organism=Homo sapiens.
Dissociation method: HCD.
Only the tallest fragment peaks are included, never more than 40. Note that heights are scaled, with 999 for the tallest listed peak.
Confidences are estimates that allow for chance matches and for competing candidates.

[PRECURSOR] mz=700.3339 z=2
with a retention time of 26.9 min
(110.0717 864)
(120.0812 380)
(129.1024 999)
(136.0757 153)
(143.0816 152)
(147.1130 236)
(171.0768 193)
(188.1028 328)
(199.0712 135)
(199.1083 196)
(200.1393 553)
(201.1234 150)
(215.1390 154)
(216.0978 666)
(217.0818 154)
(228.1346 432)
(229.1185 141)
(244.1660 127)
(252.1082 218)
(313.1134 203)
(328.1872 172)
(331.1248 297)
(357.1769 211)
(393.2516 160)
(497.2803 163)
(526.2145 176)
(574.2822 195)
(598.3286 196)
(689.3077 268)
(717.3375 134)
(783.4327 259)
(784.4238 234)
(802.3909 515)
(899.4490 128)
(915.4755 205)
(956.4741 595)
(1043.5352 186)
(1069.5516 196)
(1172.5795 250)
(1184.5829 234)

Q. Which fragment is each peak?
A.
ion	m/z
y1 +K	147.11
y3 +FV	393.25
y6 +DLY	784.42
y7 +N(+0.98)	899.45
y8 +G	956.47
y9 +L	1069.55
y10 +D	1184.58
b2 +NT	216.10
b3 +D	331.12
y1-H2O	129.10
b2-NH3	199.07
b3-H2O	313.11
a2	188.10
imm(F)	120.08
imm(Y)	136.08

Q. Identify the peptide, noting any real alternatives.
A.
* NTDLGN(+0.98)DLYFVK [fairly confident]

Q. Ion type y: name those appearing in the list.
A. y1, y3, y6, y7, y8, y9 and y10.

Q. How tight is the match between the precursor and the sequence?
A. The calculated m/z is 700.3406, so the error is -9.6 ppm.